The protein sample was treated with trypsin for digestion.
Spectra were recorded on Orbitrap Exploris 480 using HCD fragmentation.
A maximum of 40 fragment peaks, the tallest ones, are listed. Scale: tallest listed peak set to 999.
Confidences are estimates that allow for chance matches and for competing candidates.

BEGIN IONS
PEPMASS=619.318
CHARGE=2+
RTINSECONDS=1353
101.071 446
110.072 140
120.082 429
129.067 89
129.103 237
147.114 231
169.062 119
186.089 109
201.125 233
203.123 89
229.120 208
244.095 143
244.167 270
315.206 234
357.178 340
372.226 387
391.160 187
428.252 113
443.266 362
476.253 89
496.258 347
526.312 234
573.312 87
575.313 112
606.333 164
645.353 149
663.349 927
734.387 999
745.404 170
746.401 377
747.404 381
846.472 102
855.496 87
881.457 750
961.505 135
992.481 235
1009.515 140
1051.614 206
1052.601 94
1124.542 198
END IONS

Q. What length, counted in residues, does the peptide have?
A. 12 amino acid residues.

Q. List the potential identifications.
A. LDQFAGYAGPAK (prob. 0.99)

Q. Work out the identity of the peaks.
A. 147.114 y1, 315.206 y3, 372.226 y4, 443.266 y5, 606.333 y6, 663.349 y7, 734.387 y8, 881.457 y9, 1009.515 y10, 1124.542 y11, 229.120 b2, 357.178 b3, 129.103 y1-18, 992.481 y10-17, 201.125 a2, 129.067 AG internal, 244.095 DQ internal, 101.071 Imm-Q, 120.082 Imm-F